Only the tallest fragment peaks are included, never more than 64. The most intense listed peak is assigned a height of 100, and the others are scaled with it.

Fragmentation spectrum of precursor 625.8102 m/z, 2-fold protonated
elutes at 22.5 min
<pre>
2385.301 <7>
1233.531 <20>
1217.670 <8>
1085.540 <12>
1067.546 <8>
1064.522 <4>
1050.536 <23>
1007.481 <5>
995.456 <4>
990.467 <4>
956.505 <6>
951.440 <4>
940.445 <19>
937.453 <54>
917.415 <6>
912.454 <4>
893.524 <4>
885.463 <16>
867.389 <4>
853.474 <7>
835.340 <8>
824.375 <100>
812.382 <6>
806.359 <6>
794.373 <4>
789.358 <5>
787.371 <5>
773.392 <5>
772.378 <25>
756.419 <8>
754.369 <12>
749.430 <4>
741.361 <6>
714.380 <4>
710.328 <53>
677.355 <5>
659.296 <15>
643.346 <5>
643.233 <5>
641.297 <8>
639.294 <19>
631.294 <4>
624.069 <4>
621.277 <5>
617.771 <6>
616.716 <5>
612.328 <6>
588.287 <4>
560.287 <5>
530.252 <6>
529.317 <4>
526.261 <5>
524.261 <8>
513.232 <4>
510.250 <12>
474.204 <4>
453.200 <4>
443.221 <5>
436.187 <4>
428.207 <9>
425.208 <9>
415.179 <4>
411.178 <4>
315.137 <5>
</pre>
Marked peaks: y4 = 510.250, y5 +E = 639.294, y6 +A = 710.328, y7 +N = 824.375, y8 +I = 937.453, y9 +I = 1050.536, b6 = 612.328, b7 +E = 741.361, b9 +KS = 956.505, b10 +E = 1085.540, y5-H2O = 621.277, y7-H2O = 806.359, b5-NH3 = 524.261, internal INAE = 428.207, internal NAEK = 443.221
Likeliest peptide: AEIINAEKSEF [almost certain]
Chemical formula: C55H87N13O20; Calculated monoisotopic mass: 1249.6190 Da; Precursor error: -10.5 ppm; Intensity explained: 50%; Bonds covered: 8 of 10; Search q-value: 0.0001; Measured neutral mass: 1249.606 Da; Stretches of unproven order: A1-E2, K8-S9

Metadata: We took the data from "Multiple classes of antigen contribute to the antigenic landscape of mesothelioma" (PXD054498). In terms of species, the sample is from Homo sapiens. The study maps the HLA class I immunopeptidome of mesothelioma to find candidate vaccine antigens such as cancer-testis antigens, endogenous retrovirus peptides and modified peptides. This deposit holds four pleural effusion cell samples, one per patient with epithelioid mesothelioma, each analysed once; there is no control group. Experimental condition: material: pleural effusion cells; clinical group: epithelioid malignant pleural mesothelioma; extract: HLA class I peptides (W6/32 immunoprecipitation). Digestion enzyme: none used. Mass spectrometer: Bruker Daltonics timsTOF series.